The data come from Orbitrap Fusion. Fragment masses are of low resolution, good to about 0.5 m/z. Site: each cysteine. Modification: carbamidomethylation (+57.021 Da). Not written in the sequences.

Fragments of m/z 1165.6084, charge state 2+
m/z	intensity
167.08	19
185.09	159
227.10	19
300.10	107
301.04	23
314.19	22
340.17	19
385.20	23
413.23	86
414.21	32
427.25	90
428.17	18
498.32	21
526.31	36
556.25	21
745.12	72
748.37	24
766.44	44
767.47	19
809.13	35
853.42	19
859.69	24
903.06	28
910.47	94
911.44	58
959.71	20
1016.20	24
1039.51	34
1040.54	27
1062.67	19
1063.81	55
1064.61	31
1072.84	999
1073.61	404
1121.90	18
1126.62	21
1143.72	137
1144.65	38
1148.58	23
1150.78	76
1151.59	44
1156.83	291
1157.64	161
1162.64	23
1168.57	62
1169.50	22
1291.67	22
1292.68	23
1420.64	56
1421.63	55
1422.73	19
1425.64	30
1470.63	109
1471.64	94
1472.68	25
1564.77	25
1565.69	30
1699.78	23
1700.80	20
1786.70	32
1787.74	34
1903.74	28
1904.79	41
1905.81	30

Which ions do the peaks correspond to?
185.09 y1 +R(+10); 314.19 y2 +E; 427.25 y3 +L; 556.25 y4 +E; 766.44 y6 +PL; 853.42 y7 +S; 910.47 y8 +G; 1039.51 y9 +E; 1168.57 y10 +E; 809.13 y14^2; 903.06 y16^2 +ST; 1016.20 y18^2 +LL; 1072.84 y19^2 +L; 300.10 b3 +ADL; 413.23 b4 +L; 526.31 b5 +L; 1162.64 b11; 1291.67 b12 +E; 1420.64 b13 +E; 1564.77 b15 +GS; 167.08 y1-18; 748.37 y6-18; 1470.63 y13-18; 1699.78 y15-18; 385.20 a4; 498.32 a5; 1156.83 prec-18^2; 414.21 b4 M+1; 428.17 y3 M+1; 767.47 y6 M+1; 1040.54 y9 M+1; 1169.50 y10 M+1; 1421.63 b13 M+1; 1471.64 y13-18 M+1; 1565.69 b15 M+1

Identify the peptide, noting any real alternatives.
{"ADLLLSTQPGR(+10)EEGSPLELER(+10)": 0.99}

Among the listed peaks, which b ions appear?
b3, b4, b5, b11, b12, b13 and b15.

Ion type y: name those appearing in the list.
y1, y2, y3, y4, y6, y7, y8, y9, y10, y14, y16, y18 and y19.